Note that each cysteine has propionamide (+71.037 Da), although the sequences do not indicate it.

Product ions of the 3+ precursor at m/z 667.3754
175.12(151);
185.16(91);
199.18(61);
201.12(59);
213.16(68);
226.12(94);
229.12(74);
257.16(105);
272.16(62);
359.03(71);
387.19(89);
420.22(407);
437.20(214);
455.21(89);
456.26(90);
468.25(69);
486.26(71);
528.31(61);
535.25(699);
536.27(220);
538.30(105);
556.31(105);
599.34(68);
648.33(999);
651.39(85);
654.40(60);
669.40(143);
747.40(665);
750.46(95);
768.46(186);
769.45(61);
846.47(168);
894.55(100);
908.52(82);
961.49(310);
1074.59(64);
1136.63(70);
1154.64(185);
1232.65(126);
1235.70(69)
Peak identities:
y1 +R	175.12
y4 +SSA	420.22
y5 +D	535.25
y6 +L	648.33
y7 +V	747.40
y8 +V	846.47
y9 +D	961.49
y10 +L	1074.59
y12 +GT	1232.65
b7	556.31
b8 +L	669.40
b9 +V	768.46
b13	1154.64
b7-H2O	538.30
b8-H2O	651.39
b9-H2O	750.46
b11-H2O	908.52
b13-H2O	1136.63
b14-H2O	1235.70
a7	528.31
int LV-CO	185.16
int LD-CO	201.12
int LV	213.16
int LD	229.12
int GLT	272.16
int GTLD	387.19
Plausible peptides:
- GGGLTGLLVGTLDVVLDSSAR	very strong, 99%
Formula: C86H150N24O30 | Calculated mass: 1999.0950 Da | Precursor error: +4.7 ppm | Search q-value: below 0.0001 | Protein match: TBC1 domain family member 9B (TBC1D9B, Q66K14) | Protein positions: 35-55 | Taxon: Homo sapiens | Observed mass: 1999.104 Da | Order taken from the database: G1-L7, G10-T11, S18-A20

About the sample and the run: The origin of the sample is Homo sapiens. Digestion was done with trypsin. MS instrument: Q Exactive HF | fragmentation: HCD.